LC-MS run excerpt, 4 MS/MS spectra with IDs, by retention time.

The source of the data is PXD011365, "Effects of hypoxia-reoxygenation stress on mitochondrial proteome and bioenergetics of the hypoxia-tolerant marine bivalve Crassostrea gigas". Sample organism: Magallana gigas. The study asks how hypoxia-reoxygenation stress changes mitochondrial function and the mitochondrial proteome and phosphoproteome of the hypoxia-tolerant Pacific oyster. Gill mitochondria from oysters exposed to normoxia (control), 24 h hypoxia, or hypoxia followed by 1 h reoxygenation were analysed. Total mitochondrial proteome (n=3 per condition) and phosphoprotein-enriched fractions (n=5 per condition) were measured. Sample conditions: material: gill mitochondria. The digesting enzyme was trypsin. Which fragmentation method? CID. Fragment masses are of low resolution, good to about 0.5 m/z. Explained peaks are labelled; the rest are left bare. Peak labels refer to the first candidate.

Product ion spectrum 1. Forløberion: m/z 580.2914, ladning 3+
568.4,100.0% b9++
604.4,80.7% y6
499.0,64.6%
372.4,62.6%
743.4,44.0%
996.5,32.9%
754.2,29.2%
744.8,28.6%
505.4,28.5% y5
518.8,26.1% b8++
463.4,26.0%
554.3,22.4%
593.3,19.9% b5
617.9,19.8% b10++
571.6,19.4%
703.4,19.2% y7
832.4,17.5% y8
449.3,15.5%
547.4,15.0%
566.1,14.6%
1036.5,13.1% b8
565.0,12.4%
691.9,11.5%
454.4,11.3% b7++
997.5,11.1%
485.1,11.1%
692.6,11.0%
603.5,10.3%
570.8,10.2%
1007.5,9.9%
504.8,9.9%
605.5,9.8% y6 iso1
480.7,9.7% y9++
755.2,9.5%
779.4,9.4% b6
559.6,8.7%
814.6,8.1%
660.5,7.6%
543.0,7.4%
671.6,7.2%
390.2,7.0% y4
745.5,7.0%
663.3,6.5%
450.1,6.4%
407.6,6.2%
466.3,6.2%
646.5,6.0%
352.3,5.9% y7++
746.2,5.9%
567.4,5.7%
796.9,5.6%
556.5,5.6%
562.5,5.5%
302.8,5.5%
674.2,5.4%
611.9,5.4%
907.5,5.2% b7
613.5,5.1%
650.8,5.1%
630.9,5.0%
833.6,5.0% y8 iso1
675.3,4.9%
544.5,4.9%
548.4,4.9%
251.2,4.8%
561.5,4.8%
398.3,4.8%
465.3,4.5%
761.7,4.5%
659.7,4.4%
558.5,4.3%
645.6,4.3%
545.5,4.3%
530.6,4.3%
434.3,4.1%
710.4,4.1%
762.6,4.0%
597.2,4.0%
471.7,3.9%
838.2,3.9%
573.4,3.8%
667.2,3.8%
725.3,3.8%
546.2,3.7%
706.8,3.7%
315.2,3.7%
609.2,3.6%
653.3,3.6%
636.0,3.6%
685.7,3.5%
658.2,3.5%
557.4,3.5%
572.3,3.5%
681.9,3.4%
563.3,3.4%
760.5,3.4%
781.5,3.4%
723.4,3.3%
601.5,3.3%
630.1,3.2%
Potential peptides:
1. KGYMIWQEVVDN[Deamidated]GAK | fairly high
Monoisotopic mass: 1737.8396 Da
Precursor error: +7.3 ppm
Backbone bonds with an ion: 7 of 14

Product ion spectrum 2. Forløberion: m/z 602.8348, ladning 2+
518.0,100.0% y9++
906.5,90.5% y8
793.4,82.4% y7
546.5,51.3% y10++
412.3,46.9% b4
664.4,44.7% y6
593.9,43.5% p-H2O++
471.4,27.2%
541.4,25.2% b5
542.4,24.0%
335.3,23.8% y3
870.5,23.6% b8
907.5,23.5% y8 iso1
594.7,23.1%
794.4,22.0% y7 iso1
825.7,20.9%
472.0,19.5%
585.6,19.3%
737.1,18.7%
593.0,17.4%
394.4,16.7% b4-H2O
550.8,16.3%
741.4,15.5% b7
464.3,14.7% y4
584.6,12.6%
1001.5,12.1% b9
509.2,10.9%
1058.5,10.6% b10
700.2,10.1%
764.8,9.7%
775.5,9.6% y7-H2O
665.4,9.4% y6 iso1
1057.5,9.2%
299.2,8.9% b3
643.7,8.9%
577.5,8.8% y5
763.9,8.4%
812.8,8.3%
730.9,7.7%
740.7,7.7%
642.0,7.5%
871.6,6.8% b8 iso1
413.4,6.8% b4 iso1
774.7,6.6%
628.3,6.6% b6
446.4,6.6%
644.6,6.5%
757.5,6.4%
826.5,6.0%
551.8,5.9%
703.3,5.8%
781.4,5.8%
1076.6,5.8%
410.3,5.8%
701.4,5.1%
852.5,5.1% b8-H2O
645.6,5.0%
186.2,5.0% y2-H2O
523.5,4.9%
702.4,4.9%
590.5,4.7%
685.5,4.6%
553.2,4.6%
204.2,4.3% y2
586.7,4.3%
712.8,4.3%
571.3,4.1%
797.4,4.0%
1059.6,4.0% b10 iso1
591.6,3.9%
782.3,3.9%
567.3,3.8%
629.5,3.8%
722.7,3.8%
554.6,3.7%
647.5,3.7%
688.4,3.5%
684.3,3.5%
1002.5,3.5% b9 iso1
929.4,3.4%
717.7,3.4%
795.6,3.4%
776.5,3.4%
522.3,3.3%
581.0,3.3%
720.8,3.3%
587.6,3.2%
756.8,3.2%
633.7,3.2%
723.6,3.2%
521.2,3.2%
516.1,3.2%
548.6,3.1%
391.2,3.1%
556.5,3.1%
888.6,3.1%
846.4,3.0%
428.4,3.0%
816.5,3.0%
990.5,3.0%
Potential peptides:
1. LGKLESLEMGK | high
Monoisotopic mass: 1203.6533 Da
Precursor error: +1.4 ppm
Backbone bonds with an ion: 10 of 10

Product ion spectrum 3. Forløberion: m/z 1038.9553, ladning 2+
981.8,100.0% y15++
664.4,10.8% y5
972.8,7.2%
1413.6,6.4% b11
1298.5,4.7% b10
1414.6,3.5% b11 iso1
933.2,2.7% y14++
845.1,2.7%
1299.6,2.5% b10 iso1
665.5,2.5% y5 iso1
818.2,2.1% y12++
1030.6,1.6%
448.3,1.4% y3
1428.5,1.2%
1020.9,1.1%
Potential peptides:
1. DPTEFFREEFDSESWR | fairly high
Monoisotopic mass: 2075.8861 Da
Precursor error: +4.8 ppm
Backbone bonds with an ion: 6 of 15

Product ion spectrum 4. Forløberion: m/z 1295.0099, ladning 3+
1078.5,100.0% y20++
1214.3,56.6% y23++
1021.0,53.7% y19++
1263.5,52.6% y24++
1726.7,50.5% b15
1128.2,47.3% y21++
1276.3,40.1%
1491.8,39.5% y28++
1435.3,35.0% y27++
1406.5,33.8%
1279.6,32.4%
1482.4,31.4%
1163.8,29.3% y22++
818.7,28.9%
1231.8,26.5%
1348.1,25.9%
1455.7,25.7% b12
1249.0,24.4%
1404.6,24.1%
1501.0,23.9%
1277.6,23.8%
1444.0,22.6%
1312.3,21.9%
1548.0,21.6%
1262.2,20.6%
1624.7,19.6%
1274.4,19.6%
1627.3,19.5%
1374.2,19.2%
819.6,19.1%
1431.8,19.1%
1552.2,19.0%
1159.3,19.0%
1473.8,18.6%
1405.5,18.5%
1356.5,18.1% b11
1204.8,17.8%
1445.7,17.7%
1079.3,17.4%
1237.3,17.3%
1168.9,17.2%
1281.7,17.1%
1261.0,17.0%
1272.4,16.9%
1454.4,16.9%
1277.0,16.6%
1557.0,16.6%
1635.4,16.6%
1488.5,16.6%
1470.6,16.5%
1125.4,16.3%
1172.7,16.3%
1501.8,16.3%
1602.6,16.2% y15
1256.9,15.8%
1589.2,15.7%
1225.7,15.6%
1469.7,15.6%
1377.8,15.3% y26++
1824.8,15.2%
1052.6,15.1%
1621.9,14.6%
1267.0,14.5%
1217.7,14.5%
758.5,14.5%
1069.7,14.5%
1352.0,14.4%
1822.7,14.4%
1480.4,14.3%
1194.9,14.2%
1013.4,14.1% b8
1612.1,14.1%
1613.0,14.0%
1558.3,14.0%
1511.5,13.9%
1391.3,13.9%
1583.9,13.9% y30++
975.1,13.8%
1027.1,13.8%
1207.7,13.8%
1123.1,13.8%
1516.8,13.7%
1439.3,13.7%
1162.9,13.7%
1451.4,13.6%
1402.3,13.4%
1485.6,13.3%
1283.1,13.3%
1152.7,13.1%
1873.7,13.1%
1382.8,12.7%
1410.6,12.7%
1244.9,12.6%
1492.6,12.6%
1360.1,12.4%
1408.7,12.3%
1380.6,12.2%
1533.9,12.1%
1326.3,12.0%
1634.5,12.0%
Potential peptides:
1. FFEYEALLDDIVTAVDPLLDSPPPHLPSLTSSNIR as its M+1 isotope | fairly high
Monoisotopic mass: 3880.9775 Da
Backbone bonds with an ion: 11 of 34